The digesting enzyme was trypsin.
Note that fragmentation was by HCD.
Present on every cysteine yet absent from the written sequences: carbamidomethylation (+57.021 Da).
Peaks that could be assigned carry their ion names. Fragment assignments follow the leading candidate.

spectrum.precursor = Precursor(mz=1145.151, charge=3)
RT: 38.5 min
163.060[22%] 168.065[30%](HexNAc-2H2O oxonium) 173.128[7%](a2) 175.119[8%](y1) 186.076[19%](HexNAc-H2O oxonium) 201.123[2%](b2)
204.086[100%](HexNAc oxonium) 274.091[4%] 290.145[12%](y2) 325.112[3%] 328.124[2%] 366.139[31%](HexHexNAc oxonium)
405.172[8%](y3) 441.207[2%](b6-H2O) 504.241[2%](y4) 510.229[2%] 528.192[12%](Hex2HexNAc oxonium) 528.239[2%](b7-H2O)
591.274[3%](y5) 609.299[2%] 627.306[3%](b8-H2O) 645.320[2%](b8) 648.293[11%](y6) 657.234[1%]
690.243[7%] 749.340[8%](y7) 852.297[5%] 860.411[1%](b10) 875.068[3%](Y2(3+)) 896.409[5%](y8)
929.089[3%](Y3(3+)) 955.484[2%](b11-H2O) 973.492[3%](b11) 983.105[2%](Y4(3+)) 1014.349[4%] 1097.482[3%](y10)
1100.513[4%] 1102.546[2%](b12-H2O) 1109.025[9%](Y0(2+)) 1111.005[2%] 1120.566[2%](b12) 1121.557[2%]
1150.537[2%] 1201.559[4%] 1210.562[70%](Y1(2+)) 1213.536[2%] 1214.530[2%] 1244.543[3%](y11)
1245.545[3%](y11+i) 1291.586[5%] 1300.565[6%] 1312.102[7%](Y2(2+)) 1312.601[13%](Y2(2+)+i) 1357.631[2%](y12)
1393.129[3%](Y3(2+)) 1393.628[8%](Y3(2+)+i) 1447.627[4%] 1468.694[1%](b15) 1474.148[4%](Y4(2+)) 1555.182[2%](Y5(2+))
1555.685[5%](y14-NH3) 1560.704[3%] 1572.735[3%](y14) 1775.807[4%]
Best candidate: SLGSGGSVSQLFSNFTGSVDDR with an N-glycan of about 1216 Da, composition not settled, 90%